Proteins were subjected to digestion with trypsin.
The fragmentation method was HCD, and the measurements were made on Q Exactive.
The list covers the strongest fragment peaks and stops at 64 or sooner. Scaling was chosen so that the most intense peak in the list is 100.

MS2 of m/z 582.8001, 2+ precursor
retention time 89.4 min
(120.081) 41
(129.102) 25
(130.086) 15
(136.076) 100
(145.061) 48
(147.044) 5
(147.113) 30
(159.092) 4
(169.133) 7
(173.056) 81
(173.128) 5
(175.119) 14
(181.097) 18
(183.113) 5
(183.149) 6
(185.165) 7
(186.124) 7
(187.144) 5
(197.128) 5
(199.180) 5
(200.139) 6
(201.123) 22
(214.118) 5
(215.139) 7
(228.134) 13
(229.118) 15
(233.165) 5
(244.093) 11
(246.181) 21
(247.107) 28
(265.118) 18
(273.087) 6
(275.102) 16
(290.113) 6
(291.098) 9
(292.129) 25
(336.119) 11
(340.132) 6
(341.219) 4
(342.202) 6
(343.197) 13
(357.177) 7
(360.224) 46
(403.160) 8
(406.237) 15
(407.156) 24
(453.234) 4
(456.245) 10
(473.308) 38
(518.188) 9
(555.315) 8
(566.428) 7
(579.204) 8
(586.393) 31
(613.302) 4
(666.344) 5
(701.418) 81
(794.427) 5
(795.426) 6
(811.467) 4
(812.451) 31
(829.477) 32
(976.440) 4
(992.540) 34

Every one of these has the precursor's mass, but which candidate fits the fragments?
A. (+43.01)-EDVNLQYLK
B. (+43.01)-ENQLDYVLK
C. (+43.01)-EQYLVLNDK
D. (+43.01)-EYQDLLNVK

(+43.01)-EYQDLLNVK, labeled D. Series b and y, matched ions: 3 for A, 3 for B, 4 for C and 11 for D.

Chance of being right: 90%
Peak identities: 129.102 y1-H2O, 130.086 y1-NH3, 136.076 immonium Y, 145.061 a1, 147.113 y1, 173.056 b1, 186.124 int(NV-CO), 200.139 int(LN-CO), 201.123 int(DL-CO), 214.118 int(NV), 228.134 int(LN), 229.118 int(DL), 244.093 int(QD), 246.181 y2, 292.129 int(YQ), 336.119 b2, 341.219 int(LLN), 342.202 int(DLL), 343.197 y3-NH3, 357.177 int(QDL), 360.224 y3, 406.237 y7-H2O++, 407.156 int(YQD), 456.245 int(DLLN), 473.308 y4, 579.204 b4, 586.393 y5, 701.418 y6, 811.467 y7-H2O, 812.451 y7-NH3, 829.477 y7, 992.540 y8